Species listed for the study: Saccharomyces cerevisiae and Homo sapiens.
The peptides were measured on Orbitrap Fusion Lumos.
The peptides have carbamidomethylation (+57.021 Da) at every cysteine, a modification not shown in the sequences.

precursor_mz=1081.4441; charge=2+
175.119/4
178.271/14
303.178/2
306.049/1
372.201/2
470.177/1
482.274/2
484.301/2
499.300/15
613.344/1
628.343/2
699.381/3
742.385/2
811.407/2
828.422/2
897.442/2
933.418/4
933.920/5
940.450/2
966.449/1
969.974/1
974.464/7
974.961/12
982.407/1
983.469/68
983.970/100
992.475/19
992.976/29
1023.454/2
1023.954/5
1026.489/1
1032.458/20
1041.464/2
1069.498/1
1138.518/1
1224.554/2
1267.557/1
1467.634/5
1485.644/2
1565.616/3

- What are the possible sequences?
  KQAREES(+79.97)EES(+79.97)EAEPVQR
Confidence: 0.99

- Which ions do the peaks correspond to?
  m/z 175.119: y1
m/z 303.178: y2
m/z 499.300: y4
m/z 628.343: y5
m/z 699.381: y6
m/z 828.422: y7
m/z 484.301: b4
m/z 613.344: b5
m/z 742.385: b6
m/z 482.274: y4-NH3
m/z 897.442: y8-H3PO4
m/z 1026.489: y9-H3PO4
m/z 811.407: b7-H3PO4
m/z 940.450: b8-H3PO4
m/z 1069.498: b9-H3PO4
m/z 1565.616: b13-H3PO4
m/z 1032.458: precursor-H3PO4++

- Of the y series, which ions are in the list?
  y1, y2, y4, y5, y6 and y7.

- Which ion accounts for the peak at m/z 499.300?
  At m/z 499.300 the ion is y4, which denotes the last 4 residues (PVQR), charge 1+.

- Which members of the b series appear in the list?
  b4, b5 and b6.